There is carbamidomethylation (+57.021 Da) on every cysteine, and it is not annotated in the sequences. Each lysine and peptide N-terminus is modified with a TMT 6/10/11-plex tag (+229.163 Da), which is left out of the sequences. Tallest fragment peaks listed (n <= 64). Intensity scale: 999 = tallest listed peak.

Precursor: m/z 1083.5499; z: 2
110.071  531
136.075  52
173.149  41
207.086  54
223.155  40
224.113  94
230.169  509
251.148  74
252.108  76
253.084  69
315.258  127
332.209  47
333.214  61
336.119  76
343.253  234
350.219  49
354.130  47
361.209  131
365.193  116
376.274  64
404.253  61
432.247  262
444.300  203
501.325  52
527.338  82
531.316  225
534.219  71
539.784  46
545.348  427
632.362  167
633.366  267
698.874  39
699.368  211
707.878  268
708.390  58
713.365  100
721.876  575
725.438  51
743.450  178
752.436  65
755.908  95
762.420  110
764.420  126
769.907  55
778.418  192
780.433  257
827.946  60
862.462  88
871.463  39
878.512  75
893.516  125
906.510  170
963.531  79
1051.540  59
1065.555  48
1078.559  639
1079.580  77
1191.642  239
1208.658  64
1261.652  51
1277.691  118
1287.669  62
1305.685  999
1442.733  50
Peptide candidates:
#1 LTTPTYGDLNHLVSATM(+15.99)S - very high, 99%
Calculated mass: 2165.0877 Da | Matched intensity: 68% | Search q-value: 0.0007 | Order taken from the database: P4-T5, M17-S18
Peak identities:
110.071  531 (imm H)
136.075  52 (imm Y)
173.149  41 (?)
207.086  54 (?)
223.155  40 (internal-HL-28)
224.113  94 (internal-NH-28)
230.169  509 (whole tag)
251.148  74 (internal-HL)
252.108  76 (internal-NH)
253.084  69 (y2)
315.258  127 (a1)
332.209  47 (?)
333.214  61 (?)
336.119  76 (y3-18)
343.253  234 (b1)
350.219  49 (internal-HLV)
354.130  47 (y3)
361.209  131 (?)
365.193  116 (internal-LNH)
376.274  64 (?)
404.253  61 (?)
432.247  262 (?)
444.300  203 (b2)
501.325  52 (?)
527.338  82 (b3-18)
531.316  225 (?)
534.219  71 (internal-PTYGD)
539.784  46 (?)
545.348  427 (b3)
632.362  167 (?)
633.366  267 (?)
698.874  39 (?)
699.368  211 (?)
707.878  268 (?)
708.390  58 (?)
713.365  100 (b11-17(2+))
721.876  575 (b11(2+))
725.438  51 (b5-18)
743.450  178 (b5)
752.436  65 (?)
755.908  95 (?)
762.420  110 (?)
764.420  126 (?)
769.907  55 (b12-17(2+))
778.418  192 (b12(2+))
780.433  257 (?)
827.946  60 (b13(2+))
862.462  88 (b14-18(2+))
871.463  39 (b14(2+))
878.512  75 (a6)
893.516  125 (?)
906.510  170 (b6)
963.531  79 (b7)
1051.540  59 (?)
1065.555  48 (?)
1078.559  639 (b8)
1079.580  77 (?)
1191.642  239 (b9)
1208.658  64 (?)
1261.652  51 (?)
1277.691  118 (a10)
1287.669  62 (b10-18)
1305.685  999 (b10)
1442.733  50 (b11)

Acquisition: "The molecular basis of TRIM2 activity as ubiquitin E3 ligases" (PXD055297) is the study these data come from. The study covers Homo sapiens and Mus musculus. The sample: method: TMT isobaric labelling, high pH reversed-phase fractionation, nanoLC-MS/MS DDA; fraction: fraction 3. Proteins were digested with trypsin. Fragmented by HCD.